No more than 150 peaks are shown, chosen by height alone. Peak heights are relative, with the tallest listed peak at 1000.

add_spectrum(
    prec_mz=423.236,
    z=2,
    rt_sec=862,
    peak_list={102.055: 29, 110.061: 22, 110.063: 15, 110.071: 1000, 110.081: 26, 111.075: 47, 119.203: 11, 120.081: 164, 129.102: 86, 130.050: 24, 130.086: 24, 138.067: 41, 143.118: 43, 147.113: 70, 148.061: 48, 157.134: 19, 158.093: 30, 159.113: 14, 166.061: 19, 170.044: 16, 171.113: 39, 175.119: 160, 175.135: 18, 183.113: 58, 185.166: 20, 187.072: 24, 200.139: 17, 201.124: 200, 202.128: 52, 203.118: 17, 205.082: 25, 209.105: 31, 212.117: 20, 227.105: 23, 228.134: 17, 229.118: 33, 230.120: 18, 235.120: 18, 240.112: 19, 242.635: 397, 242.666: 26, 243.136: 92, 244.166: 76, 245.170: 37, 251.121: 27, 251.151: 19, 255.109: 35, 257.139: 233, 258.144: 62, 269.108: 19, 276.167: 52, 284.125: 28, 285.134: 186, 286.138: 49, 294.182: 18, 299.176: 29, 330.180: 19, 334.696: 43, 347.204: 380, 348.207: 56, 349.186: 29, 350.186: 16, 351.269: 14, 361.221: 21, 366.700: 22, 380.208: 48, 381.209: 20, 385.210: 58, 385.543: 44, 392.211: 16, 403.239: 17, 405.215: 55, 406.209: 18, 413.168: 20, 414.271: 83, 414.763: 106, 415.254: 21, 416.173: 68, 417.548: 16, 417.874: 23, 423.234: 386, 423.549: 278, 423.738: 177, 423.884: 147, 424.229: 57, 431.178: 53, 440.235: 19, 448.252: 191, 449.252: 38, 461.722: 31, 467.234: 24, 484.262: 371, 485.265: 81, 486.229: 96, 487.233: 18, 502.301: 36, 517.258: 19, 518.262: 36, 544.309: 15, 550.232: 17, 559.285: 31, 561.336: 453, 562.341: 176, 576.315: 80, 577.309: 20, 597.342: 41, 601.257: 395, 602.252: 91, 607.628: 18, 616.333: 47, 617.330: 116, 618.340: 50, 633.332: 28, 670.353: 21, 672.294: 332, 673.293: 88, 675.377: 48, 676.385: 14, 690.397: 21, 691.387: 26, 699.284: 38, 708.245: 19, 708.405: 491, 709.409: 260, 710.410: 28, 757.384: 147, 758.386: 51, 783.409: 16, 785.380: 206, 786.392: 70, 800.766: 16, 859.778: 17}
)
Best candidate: HFLSSVR 0.99
Modified residues: none
Chemical formula: C38H60N12O10
Bond coverage: 5 of 6
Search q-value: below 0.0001
Protein match: Alpha,alpha-trehalose-phosphate synthase (Celly_2540, F0RIL3)
Protein positions: 204-210
Protein's organism: Cellulophaga lytica
Observed mass: 844.457 Da
Order not shown by the fragments: S5-V6
Fragment annotation: 175.12 y1, 361.22 y3, 448.25 y4, 561.34 y5, 708.41 y6, 285.13 b2, 158.09 y1-NH3, 544.31 y5-NH3, 690.40 y6-H2O, 380.21 b3-H2O, 257.14 a2, 423.23 precursor²⁺, 110.07 Imm-H, 120.08 Imm-F, 111.08 Imm-H isotope, 258.14 a2 isotope, 286.14 b2 isotope, 381.21 b3-H2O isotope, 423.74 precursor²⁺ isotope, 449.25 y4 isotope, 562.34 y5 isotope, 709.41 y6 isotope, 710.41 y6 2nd isotope
Further peaks fit a co-eluting peptide: DRVDDALHATR, charge 3, m/z 423.55; its peaks: 276.17 y2, 347.20 y3, 484.26 y4, 486.23 b4, 601.26 b5, 672.29 b6, 783.41 y7, 785.38 b7

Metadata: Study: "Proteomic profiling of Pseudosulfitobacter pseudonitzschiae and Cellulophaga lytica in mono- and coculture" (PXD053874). The study's record names Cellulophaga lytica and Pseudosulfitobacter pseudonitzschiae. Sample conditions: material: cells from agar colonies; medium: RMAR agar (1.2% agar). The digest was prepared with trypsin. Peptides were fragmented with HCD and the spectra were recorded on Orbitrap Exploris 480.